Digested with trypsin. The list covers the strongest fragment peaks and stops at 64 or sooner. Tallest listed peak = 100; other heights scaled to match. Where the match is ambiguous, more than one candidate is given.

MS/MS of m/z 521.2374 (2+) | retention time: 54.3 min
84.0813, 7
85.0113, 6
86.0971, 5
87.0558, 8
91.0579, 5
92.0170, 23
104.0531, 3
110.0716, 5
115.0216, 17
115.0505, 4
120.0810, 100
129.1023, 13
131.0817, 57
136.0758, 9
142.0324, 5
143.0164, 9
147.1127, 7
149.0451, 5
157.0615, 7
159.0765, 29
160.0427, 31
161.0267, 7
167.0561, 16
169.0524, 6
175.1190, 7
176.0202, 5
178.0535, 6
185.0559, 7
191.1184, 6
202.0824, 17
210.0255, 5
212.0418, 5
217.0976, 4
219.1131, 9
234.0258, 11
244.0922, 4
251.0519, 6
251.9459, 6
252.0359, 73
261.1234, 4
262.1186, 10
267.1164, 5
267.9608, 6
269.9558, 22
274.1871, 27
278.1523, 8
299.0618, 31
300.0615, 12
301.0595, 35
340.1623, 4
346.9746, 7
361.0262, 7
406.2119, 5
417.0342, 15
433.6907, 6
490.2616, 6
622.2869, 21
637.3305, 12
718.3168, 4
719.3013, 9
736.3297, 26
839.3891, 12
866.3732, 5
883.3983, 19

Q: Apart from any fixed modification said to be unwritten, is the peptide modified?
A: No, there is none to report.

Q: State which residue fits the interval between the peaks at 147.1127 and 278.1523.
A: The gap amounts to 131.0396; the matching residue is methionine (M) at residue mass 131.0405.

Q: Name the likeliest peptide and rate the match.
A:
#1 SAFNTDQMK (secure)

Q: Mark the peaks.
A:
120.0810 → imm(F)
131.0817 → a2
159.0765 → b2
736.3297 → y6
622.2869 → y5
883.3983 → y7
129.1023 → y1-18
719.3013 → y6-17
87.0558 → imm(N)
278.1523 → y2
84.0813 → imm(K-17)
147.1127 → y1
433.6907 → y7-17^2
866.3732 → y7-17
406.2119 → y3
718.3168 → y6-18
261.1234 → y4^2
104.0531 → imm(M)

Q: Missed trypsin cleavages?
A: Count: 0.

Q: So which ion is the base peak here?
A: Ion: imm(F). m/z: 120.0810. Corresponds to the immonium ion of phenylalanine.

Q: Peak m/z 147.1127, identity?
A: m/z 147.1127 is due to y1, that is, the last residue (K), charge 1+.